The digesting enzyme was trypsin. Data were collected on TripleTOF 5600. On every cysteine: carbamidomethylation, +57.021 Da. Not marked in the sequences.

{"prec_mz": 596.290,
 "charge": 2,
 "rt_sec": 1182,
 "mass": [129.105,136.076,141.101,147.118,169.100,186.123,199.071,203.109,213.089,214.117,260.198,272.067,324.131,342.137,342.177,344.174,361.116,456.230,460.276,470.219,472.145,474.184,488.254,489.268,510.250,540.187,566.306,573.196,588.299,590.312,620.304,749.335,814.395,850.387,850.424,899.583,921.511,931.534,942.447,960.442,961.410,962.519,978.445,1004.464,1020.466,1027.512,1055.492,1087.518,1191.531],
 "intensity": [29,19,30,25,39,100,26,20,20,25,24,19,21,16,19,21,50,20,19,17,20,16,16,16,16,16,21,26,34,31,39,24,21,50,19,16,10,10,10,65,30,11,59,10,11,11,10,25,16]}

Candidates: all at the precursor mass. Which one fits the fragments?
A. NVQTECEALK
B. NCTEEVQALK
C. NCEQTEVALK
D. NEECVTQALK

A. Matching the b and y ions to the spectrum gives 8 for A, 1 for B, 1 for C and 1 for D.

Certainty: 0.99
Annotated peaks: y2 260.198; y4 460.276; y5 620.304; y6 749.335; y7 850.387; y8 978.445; b2 214.117; b3 342.177; y8-H2O 960.442; y8-NH3 961.410; a2 186.123; int(CEA) 361.116